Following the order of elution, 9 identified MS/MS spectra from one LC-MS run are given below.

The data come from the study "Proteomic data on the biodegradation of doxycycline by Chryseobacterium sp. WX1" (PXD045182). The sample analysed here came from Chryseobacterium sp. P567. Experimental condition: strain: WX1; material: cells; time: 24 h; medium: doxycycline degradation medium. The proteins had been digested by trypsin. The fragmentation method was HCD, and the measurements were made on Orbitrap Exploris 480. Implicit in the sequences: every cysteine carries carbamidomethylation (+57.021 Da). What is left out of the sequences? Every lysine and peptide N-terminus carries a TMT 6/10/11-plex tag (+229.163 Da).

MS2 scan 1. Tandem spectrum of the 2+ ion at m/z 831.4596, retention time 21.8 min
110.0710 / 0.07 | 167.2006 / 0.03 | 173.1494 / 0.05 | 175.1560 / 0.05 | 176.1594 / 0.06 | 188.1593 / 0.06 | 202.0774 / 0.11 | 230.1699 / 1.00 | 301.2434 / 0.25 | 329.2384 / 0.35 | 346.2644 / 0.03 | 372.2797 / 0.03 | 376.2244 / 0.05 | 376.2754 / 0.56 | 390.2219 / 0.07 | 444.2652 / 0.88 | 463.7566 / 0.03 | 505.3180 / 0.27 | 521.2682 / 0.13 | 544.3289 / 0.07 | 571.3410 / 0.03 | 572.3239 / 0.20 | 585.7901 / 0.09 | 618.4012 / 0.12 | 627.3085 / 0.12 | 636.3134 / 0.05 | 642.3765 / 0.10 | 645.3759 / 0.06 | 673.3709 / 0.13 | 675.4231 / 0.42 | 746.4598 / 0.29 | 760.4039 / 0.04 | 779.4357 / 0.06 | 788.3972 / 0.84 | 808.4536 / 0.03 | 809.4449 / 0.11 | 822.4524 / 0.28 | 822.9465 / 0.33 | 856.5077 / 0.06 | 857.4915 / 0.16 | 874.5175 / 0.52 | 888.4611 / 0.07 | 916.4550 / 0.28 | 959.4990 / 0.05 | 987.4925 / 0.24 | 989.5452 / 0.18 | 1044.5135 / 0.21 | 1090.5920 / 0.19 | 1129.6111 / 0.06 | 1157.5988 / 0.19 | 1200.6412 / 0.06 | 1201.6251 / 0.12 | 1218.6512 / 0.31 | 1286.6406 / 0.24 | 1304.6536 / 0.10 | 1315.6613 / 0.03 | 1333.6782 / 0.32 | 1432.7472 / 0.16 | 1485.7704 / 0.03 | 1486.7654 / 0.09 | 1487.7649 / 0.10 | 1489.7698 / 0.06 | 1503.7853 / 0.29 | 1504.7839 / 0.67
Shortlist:
#1 VDQTDQAGLEK | very strong
Assignments: tag ion = 230.1699, a1 = 301.2434, b1 = 329.2384, y1 = 376.2754, b2 = 444.2652, y2 = 505.3180, a3 = 544.3289, b3 = 572.3239, y3 = 618.4012, a4 = 645.3759, b4 = 673.3709, y4 = 675.4231, y5 = 746.4598, a5 = 760.4039, b5 = 788.3972, precursor-18^2 = 822.4524, precursor-17^2 = 822.9465, y6-18 = 856.5077, y6-17 = 857.4915, y6 = 874.5175, a6 = 888.4611, b6 = 916.4550, a7 = 959.4990, b7 = 987.4925, y7 = 989.5452, b8 = 1044.5135, y8 = 1090.5920, a9 = 1129.6111, b9 = 1157.5988, y9-18 = 1200.6412, y9-17 = 1201.6251, y9 = 1218.6512, b10 = 1286.6406, y10-18 = 1315.6613, y10 = 1333.6782

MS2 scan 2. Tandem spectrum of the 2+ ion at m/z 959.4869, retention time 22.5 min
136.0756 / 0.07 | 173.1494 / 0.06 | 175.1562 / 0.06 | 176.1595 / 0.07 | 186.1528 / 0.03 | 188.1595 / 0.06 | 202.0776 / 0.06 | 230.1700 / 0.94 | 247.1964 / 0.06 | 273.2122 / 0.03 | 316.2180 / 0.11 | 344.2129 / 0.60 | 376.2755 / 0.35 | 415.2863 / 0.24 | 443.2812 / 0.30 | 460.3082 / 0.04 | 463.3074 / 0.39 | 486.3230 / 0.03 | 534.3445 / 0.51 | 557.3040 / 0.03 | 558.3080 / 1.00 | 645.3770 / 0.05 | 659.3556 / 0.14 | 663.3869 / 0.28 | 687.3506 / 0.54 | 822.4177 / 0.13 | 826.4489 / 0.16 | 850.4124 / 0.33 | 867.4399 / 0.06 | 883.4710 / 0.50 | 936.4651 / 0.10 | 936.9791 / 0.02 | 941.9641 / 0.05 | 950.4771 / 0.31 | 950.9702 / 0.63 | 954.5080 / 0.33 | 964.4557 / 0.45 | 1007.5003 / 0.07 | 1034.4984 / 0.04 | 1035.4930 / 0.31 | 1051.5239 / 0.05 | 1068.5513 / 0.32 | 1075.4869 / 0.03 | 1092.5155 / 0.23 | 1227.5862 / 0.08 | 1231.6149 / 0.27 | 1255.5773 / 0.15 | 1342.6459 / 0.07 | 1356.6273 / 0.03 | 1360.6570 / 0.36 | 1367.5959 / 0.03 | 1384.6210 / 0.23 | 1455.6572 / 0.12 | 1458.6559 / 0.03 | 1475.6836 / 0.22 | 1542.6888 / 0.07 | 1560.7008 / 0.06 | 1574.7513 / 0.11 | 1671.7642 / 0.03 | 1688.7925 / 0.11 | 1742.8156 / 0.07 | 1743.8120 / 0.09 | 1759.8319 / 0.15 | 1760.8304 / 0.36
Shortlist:
#1 NVDEYNAGYEASK | very strong
Assignments: imm Y = 136.0756, tag ion = 230.1700, a1 = 316.2180, b1 = 344.2129, y1 = 376.2755, a2 = 415.2863, b2 = 443.2812, y2 = 463.3074, y3 = 534.3445, b3 = 558.3080, y4-18 = 645.3770, a4 = 659.3556, y4 = 663.3869, b4 = 687.3506, a5 = 822.4177, y5 = 826.4489, b5 = 850.4124, y6 = 883.4710, a6 = 936.4651, precursor-18^2 = 950.4771, precursor-17^2 = 950.9702, y7 = 954.5080, b6 = 964.4557, a7 = 1007.5003, b7 = 1035.4930, y8-17 = 1051.5239, y8 = 1068.5513, b8-17 = 1075.4869, b8 = 1092.5155, a9 = 1227.5862, y9 = 1231.6149, b9 = 1255.5773, y10-18 = 1342.6459, a10 = 1356.6273, y10 = 1360.6570, b10-17 = 1367.5959, b10 = 1384.6210, b11 = 1455.6572, y11-17 = 1458.6559, y11 = 1475.6836, b12 = 1542.6888, y12 = 1574.7513

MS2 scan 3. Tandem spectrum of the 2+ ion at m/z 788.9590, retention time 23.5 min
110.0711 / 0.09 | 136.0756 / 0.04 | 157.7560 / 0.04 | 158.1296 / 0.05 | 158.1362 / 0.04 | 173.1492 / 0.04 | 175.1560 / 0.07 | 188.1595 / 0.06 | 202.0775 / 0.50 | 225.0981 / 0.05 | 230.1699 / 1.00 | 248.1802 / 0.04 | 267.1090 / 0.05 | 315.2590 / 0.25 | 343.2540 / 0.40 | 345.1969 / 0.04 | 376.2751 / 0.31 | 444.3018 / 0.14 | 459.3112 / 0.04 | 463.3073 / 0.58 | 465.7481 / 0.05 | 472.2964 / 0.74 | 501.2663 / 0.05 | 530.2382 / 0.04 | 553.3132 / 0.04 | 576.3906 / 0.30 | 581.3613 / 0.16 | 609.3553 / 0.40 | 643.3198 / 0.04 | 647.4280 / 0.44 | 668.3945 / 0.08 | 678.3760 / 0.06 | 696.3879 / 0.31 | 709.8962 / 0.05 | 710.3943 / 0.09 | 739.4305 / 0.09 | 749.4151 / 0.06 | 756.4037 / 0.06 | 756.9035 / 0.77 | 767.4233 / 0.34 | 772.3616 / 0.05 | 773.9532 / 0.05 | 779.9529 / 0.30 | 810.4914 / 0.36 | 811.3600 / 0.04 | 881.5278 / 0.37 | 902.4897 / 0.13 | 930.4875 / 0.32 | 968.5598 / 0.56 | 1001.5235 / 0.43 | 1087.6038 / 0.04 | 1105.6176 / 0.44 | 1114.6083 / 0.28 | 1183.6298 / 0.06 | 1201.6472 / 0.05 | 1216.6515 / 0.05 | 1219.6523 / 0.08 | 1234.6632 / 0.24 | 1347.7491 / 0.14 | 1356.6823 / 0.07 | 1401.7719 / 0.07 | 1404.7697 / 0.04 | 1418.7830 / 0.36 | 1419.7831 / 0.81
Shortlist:
#1 LEHSAYAISK | very strong
Assignments: imm H = 110.0711, imm Y = 136.0756, internal HS = 225.0981, tag ion = 230.1699, internal EH = 267.1090, a1 = 315.2590, b1 = 343.2540, y1 = 376.2751, a2 = 444.3018, y2 = 463.3073, b6^2 = 465.7481, b2 = 472.2964, b7^2 = 501.2663, y8^2 = 553.3132, y3 = 576.3906, a3 = 581.3613, b3 = 609.3553, y4 = 647.4280, a4 = 668.3945, b4-18 = 678.3760, b4 = 696.3879, a5 = 739.4305, b5-18 = 749.4151, b5 = 767.4233, precursor-18^2 = 779.9529, y5 = 810.4914, y6 = 881.5278, a6 = 902.4897, b6 = 930.4875, y7 = 968.5598, b7 = 1001.5235, y8-18 = 1087.6038, y8 = 1105.6176, b8 = 1114.6083, b9-18 = 1183.6298, b9 = 1201.6472, y9-18 = 1216.6515, y9 = 1234.6632

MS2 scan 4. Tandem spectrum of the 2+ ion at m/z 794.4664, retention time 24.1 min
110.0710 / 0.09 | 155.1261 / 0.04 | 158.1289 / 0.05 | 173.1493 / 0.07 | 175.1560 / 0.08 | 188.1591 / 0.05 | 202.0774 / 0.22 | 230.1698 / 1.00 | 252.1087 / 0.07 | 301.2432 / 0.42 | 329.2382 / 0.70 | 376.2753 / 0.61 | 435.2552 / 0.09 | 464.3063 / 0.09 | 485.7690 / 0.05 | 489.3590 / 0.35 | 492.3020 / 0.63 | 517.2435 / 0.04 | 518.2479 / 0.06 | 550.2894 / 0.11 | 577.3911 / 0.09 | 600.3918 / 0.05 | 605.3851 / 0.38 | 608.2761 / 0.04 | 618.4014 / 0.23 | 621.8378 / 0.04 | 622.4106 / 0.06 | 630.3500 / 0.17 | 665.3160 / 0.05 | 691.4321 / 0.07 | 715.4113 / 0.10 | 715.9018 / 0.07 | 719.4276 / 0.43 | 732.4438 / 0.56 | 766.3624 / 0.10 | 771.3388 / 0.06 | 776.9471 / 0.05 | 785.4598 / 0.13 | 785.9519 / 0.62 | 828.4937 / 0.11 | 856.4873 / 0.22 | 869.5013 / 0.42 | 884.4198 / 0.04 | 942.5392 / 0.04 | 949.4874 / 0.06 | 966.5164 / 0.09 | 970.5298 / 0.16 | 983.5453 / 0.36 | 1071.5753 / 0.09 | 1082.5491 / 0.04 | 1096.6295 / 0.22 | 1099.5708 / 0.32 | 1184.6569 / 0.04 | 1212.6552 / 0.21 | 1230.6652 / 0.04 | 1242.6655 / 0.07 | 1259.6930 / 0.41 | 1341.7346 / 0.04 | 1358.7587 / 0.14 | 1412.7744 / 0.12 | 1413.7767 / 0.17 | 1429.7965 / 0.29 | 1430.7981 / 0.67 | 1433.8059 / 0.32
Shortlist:
#1 VYLNHNEIK | very strong
Assignments: imm H = 110.0710, tag ion = 230.1698, internal NH = 252.1087, a1 = 301.2432, b1 = 329.2382, y1 = 376.2753, y5^2 = 435.2552, a2 = 464.3063, b6^2 = 485.7690, y2 = 489.3590, b2 = 492.3020, b7^2 = 550.2894, a3 = 577.3911, y3-18 = 600.3918, b3 = 605.3851, y3 = 618.4014, y8-17^2 = 621.8378, y8^2 = 630.3500, a4 = 691.4321, y4-17 = 715.4113, b4 = 719.4276, y4 = 732.4438, precursor-18^2 = 785.4598, precursor-17^2 = 785.9519, a5 = 828.4937, b5 = 856.4873, y5 = 869.5013, a6 = 942.5392, y6-17 = 966.5164, b6 = 970.5298, y6 = 983.5453, a7 = 1071.5753, b7-17 = 1082.5491, y7 = 1096.6295, b7 = 1099.5708, a8 = 1184.6569, b8 = 1212.6552, y8-17 = 1242.6655, y8 = 1259.6930

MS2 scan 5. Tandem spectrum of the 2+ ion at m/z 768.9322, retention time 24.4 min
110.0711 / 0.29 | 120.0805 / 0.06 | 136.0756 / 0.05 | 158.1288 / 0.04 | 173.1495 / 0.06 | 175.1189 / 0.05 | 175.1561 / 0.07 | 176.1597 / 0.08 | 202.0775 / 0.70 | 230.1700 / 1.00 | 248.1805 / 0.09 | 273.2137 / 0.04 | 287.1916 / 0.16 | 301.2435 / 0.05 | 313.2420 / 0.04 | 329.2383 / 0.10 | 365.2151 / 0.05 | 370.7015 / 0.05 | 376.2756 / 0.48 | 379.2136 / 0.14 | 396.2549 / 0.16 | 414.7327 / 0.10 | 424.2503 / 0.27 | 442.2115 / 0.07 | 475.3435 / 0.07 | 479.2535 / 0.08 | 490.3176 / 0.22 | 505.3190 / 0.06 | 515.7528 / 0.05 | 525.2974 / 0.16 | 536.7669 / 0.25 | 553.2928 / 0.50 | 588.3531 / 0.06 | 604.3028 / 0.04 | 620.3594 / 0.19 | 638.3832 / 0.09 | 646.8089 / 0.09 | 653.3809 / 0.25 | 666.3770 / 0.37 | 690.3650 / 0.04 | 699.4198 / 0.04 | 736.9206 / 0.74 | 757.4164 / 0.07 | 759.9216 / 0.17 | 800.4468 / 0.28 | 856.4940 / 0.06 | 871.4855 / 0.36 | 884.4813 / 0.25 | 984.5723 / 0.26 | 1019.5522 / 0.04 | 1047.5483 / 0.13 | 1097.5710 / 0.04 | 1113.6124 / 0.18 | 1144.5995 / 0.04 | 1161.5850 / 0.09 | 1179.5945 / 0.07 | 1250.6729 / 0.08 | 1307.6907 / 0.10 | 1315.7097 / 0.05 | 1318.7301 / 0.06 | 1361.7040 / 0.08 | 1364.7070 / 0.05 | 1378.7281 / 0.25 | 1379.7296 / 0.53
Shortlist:
#1 GHEIAFYNK | very strong
Assignments: imm H = 110.0711, imm F = 120.0805, imm Y = 136.0756, tag ion = 230.1700, b1 = 287.1916, y1 = 376.2756, a2 = 396.2549, b2 = 424.2503, y2 = 490.3176, a3 = 525.2974, b3 = 553.2928, a4 = 638.3832, y3 = 653.3809, b4 = 666.3770, precursor-18^2 = 759.9216, y4 = 800.4468, y5 = 871.4855, b6 = 884.4813, y6 = 984.5723, a7 = 1019.5522, b7 = 1047.5483, y7 = 1113.6124, b8 = 1161.5850, y8 = 1250.6729

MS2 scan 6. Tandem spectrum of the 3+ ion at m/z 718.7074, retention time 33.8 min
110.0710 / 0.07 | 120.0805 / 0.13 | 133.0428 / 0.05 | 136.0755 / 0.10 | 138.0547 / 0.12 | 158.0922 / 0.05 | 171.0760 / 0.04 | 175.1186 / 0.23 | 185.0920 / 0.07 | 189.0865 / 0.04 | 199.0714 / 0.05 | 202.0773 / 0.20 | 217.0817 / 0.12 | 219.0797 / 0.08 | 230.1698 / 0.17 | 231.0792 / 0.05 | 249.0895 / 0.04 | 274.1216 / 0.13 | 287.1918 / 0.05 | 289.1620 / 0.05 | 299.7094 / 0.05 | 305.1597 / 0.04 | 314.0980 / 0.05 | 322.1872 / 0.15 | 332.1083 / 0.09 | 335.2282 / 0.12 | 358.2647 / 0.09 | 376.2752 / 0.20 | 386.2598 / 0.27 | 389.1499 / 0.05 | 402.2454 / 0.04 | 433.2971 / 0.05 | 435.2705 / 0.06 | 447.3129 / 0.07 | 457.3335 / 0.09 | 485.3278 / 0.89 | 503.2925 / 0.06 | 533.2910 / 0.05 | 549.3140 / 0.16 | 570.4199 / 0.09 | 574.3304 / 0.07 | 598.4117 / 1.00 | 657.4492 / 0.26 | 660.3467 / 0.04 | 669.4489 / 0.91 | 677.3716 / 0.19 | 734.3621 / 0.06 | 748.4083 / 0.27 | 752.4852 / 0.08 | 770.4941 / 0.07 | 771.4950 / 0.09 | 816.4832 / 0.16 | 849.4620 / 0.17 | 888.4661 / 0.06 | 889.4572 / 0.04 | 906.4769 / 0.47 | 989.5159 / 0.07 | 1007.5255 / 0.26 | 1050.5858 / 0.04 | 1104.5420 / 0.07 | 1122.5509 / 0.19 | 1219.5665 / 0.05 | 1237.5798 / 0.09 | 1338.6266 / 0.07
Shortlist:
#1 GVVIAM[Oxidation]TDDTGTAQNLFR | very strong
Assignments: imm F = 120.0805, y1-17 = 158.0922, y1 = 175.1186, internal TD-28 = 189.0865, internal TD-18 = 199.0714, internal TD = 217.0817, internal AM[Oxidation] = 219.0797, tag ion = 230.1698, internal M[Oxidation]T-18 = 231.0792, internal M[Oxidation]T = 249.0895, b1 = 287.1918, y2-17 = 305.1597, internal TDD-18 = 314.0980, y2 = 322.1872, internal TDD = 332.1083, a2 = 358.2647, b2 = 386.2598, y3 = 435.2705, a3 = 457.3335, b3 = 485.3278, y4 = 549.3140, a4 = 570.4199, b4 = 598.4117, y5-17 = 660.3467, b5 = 669.4489, y5 = 677.3716, y6 = 748.4083, b6-64 = 752.4852, b6 = 816.4832, y7 = 849.4620, y8-18 = 888.4661, y8-17 = 889.4572, y8 = 906.4769, y9-18 = 989.5159, y9 = 1007.5255, y10-18 = 1104.5420, y10 = 1122.5509, y11-18 = 1219.5665, y11 = 1237.5798, y12 = 1338.6266

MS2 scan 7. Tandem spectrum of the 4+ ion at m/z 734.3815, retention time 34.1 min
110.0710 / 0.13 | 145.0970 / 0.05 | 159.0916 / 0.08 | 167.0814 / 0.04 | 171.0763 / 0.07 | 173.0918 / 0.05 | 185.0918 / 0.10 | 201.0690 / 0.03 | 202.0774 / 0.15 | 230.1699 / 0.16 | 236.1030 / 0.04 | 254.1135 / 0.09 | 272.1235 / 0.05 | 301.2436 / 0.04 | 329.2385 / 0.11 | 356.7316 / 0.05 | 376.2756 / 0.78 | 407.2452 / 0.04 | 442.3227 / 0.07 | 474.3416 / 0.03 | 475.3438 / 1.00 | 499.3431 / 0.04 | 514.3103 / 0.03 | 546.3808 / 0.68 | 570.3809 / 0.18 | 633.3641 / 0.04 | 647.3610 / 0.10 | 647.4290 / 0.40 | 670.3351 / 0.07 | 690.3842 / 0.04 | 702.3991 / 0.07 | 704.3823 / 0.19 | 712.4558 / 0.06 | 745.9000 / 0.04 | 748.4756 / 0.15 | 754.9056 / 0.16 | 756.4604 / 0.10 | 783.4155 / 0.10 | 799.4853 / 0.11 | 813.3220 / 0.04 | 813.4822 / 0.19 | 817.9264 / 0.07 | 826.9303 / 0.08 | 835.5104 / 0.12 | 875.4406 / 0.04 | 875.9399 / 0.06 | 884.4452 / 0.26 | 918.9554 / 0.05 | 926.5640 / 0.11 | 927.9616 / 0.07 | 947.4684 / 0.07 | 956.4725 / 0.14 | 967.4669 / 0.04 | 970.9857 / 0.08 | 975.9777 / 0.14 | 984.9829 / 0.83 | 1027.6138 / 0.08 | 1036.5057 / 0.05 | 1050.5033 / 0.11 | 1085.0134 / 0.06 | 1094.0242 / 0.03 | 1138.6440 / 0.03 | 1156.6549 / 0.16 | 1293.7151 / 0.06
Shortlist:
#1 VIGAWGLTEHNTGSDSGGMSTTAVK | very strong
Assignments: imm H = 110.0710, internal TA-28 = 145.0970, imm W = 159.0916, internal TA = 173.0918, tag ion = 230.1699, a1 = 301.2436, b1 = 329.2385, y1 = 376.2756, b2 = 442.3227, y2 = 475.3438, b3 = 499.3431, y3 = 546.3808, b4 = 570.3809, b10^2 = 647.3610, y4 = 647.4290, b11^2 = 704.3823, b12-18^2 = 745.9000, y5 = 748.4756, b12^2 = 754.9056, b5 = 756.4604, b13^2 = 783.4155, b6 = 813.4822, b14-18^2 = 817.9264, b14^2 = 826.9303, y6 = 835.5104, b15-18^2 = 875.4406, b15-17^2 = 875.9399, b15^2 = 884.4452, b16-18^2 = 918.9554, b7 = 926.5640, b16^2 = 927.9616, b17-18^2 = 947.4684, b17^2 = 956.4725, b18-18^2 = 975.9777, b18^2 = 984.9829, b8 = 1027.6138, b19^2 = 1050.5033, b20-18^2 = 1085.0134, b20^2 = 1094.0242, b9-18 = 1138.6440, b9 = 1156.6549, b10 = 1293.7151

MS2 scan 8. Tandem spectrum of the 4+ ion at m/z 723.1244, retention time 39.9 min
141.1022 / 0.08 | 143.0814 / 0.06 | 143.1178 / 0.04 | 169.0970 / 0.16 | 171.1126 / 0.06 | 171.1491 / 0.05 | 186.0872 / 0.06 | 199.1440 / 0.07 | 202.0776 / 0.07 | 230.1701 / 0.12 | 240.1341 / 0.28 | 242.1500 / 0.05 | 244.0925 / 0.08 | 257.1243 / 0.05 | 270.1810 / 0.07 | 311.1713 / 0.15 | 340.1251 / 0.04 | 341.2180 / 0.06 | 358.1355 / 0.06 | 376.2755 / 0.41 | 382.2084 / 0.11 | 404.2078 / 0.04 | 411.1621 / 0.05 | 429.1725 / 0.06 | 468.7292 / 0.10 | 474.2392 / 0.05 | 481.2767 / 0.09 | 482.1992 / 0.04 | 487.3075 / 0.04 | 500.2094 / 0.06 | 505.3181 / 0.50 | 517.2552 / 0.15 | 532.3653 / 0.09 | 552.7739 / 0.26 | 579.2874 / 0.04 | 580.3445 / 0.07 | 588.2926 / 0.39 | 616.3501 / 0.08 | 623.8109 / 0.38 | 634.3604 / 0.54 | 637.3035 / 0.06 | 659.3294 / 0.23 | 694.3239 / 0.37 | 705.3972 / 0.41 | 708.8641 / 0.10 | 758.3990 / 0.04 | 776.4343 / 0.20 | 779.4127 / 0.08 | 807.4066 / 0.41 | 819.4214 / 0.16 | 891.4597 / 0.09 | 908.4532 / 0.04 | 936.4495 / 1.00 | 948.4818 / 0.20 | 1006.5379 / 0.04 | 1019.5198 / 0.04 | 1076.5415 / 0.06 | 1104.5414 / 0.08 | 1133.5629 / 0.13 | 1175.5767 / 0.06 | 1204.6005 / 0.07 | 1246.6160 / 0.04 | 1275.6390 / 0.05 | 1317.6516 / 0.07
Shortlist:
#1 DEYGIEPAAAAVVVAAGGAGDAAEEK | very strong
Assignments: internal PA-28 = 141.1022, internal AA = 143.0814, internal GI-28 = 143.1178, internal PA = 169.0970, internal GI = 171.1126, internal VV-28 = 171.1491, internal AGG = 186.0872, internal VV = 199.1440, tag ion = 230.1701, internal PAA = 240.1341, internal AAV = 242.1500, internal AGD = 244.0925, internal AAGG = 257.1243, internal AVV = 270.1810, internal PAAA = 311.1713, internal AAVV = 341.2180, y1 = 376.2755, internal PAAAA = 382.2084, b2 = 474.2392, internal PAAAAV = 481.2767, y2-18 = 487.3075, y2 = 505.3181, y3-18 = 616.3501, y3 = 634.3604, b3 = 637.3035, b4 = 694.3239, y4 = 705.3972, y5 = 776.4343, a5 = 779.4127, b5 = 807.4066, y6 = 891.4597, a6 = 908.4532, b6 = 936.4495, y7 = 948.4818, y8 = 1019.5198, y9 = 1076.5415, b8 = 1104.5414, y10 = 1133.5629, b9 = 1175.5767, y11 = 1204.6005, b10 = 1246.6160, y12 = 1275.6390, b11 = 1317.6516

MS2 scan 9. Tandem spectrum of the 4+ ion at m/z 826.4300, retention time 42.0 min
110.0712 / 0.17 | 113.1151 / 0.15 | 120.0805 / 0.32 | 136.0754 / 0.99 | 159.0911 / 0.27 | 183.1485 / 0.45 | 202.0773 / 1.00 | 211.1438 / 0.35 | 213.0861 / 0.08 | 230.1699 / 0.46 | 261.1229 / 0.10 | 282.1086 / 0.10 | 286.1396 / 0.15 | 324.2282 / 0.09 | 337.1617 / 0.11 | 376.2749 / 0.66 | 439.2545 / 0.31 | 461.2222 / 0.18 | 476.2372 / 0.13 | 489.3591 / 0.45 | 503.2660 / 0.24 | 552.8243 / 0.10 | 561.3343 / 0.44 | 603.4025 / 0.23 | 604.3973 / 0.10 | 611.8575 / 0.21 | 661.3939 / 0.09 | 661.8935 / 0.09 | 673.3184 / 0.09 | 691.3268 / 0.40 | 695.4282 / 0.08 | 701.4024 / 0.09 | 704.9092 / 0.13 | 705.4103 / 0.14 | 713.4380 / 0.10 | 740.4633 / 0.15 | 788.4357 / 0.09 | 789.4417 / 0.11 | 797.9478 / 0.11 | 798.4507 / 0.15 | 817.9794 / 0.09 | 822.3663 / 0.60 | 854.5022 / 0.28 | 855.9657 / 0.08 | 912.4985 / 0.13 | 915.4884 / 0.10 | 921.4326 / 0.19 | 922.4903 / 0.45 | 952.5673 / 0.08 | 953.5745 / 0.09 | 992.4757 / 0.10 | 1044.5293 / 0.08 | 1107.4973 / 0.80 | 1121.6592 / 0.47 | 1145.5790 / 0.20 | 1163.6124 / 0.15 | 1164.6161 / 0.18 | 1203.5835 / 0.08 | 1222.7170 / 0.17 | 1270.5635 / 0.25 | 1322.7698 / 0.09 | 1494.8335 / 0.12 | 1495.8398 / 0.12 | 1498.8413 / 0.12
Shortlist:
#1 MDQSMVADYPIIDWSVTPAVNHNIK | very strong
Assignments: imm H = 110.0712, imm Y = 136.0754, imm W = 159.0911, internal PI-28 = 183.1485, internal PI = 211.1438, tag ion = 230.1699, internal YP = 261.1229, internal VAD = 286.1396, internal PII = 324.2282, y1 = 376.2749, internal PIID = 439.2545, b2 = 476.2372, y2 = 489.3591, y8-17^2 = 552.8243, y8^2 = 561.3343, y3 = 603.4025, y9^2 = 611.8575, y10^2 = 661.3939, y10^2 M+1 = 661.8935, b4-18 = 673.3184, b4 = 691.3268, y11^2 = 704.9092, y11^2 M+1 = 705.4103, y4 = 740.4633, y12-17^2 = 789.4417, y12^2 = 797.9478, y12^2 M+1 = 798.4507, b5 = 822.3663, y5 = 854.5022, b6 = 921.4326, y6 = 953.5745, b7 = 992.4757, b8 = 1107.4973, y8 = 1121.6592, y9 = 1222.7170, b9 = 1270.5635